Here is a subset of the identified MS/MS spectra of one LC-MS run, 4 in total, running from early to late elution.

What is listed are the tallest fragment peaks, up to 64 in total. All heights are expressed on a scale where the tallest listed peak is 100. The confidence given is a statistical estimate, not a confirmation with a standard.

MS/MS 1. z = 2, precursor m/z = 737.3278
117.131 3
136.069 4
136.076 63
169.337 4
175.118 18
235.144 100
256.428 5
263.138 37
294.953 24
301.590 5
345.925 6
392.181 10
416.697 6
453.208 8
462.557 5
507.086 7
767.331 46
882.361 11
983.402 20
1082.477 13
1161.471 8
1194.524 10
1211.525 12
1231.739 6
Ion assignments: y1 = 175.12 | y3 = 453.21 | y6 = 767.33 | y7 = 882.36 | y8 = 983.40 | y9 = 1082.48 | y10 = 1211.53 | b2 = 263.14 | b3 = 392.18 | a2 = 235.14 | imm Y = 136.08
What it could be: {"YVEVTDAQDYDR": "confident"}
Elemental formula: C63H92N16O25 | Share of listed intensity explained: 78% | Neutral mass: 1472.641 Da

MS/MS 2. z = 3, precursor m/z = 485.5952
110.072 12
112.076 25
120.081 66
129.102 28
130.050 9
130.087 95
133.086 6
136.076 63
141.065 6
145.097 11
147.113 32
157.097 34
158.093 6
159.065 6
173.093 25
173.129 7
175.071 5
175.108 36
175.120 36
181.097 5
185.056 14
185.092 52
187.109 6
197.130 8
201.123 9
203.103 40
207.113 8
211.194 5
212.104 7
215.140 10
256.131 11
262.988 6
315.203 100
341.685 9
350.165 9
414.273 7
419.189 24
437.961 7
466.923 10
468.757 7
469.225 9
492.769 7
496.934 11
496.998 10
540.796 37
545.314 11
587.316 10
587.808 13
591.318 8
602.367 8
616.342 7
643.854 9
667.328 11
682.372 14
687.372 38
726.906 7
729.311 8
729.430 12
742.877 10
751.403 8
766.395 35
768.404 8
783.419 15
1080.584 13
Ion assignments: y1 = 147.11 | y3 = 315.20 | y4 = 414.27 | y5 = 545.31 | y6 = 682.37 | y6++ = 341.69 | y7 = 783.42 | y10 = 1080.58 | y10++ = 540.80 | y11++ = 591.32 | b2 = 203.10 | y1-H2O = 129.10 | y1-NH3 = 130.09 | y2-NH3 = 201.12 | y7-NH3 = 766.40 | b2-H2O = 185.09 | b3-H2O = 256.13 | a2 = 175.11 | internal TA-CO = 145.10 | internal TA = 173.09 | internal VP = 197.13 | internal LT = 215.14 | internal THMV = 469.23 | internal PSLTHM = 667.33 | imm H = 110.07
What it could be: {"TTATPSLTHMVPAK": "confident"}
Elemental formula: C63H107N17O20S | Share of listed intensity explained: 54% | Neutral mass: 1453.764 Da

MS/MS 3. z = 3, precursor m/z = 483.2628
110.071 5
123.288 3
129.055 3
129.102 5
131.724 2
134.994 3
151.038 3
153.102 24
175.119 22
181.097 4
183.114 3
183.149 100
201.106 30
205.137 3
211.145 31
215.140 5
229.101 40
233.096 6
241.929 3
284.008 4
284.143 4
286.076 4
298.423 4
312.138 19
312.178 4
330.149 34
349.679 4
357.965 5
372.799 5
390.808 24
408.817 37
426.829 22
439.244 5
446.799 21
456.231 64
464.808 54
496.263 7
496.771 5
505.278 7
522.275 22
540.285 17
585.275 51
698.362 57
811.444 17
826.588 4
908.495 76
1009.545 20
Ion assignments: y1 = 175.12 | y2 = 312.18 | y4 = 456.23 | y5 = 585.28 | y6 = 698.36 | y6++ = 349.68 | y7 = 811.44 | y8 = 908.50 | y9 = 1009.55 | y9++ = 505.28 | b2 = 211.15 | b4 = 439.24 | b5 = 540.29 | b5-H2O = 522.28 | a2 = 183.15 | internal PM-CO = 201.11 | internal PM = 229.10 | internal MT = 233.10 | internal PMT-H2O = 312.14 | internal PMT = 330.15 | imm H = 110.07
What it could be: {"PLPMTPILEGSHR": "confident"}
Elemental formula: C64H106N18O18S | Share of listed intensity explained: 71% | Neutral mass: 1446.767 Da

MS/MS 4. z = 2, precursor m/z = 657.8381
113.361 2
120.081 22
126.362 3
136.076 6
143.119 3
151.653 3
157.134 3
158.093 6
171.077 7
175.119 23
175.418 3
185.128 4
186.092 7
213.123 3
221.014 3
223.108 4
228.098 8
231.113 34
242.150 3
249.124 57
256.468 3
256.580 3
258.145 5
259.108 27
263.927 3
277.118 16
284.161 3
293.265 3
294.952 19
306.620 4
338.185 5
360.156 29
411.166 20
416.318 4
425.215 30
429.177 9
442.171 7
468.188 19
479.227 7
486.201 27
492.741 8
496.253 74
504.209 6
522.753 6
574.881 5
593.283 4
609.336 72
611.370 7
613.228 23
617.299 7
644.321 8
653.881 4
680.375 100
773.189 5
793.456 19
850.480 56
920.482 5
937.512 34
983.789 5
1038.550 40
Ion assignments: y1 = 175.12 | y2 = 338.19 | y3 = 425.22 | y4 = 496.25 | y5 = 609.34 | y6 = 680.38 | y7 = 793.46 | y8 = 850.48 | y9 = 937.51 | y10 = 1038.55 | b2 = 277.12 | y1-NH3 = 158.09 | y4-NH3 = 479.23 | y9-NH3 = 920.48 | b2-H2O = 259.11 | b3-H2O = 360.16 | b5-H2O = 504.21 | b6-H2O = 617.30 | a2 = 249.12 | internal LA-CO = 157.13 | internal LA = 185.13 | internal GLA = 242.15 | internal SGL = 258.15 | imm F = 120.08 | imm Y = 136.08
What it could be: {"EFTSGLAIASYR": "confident"}
Elemental formula: C59H91N15O19 | Share of listed intensity explained: 70% | Neutral mass: 1313.662 Da

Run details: Material from Homo sapiens was analysed. Acquired with HCD fragmentation.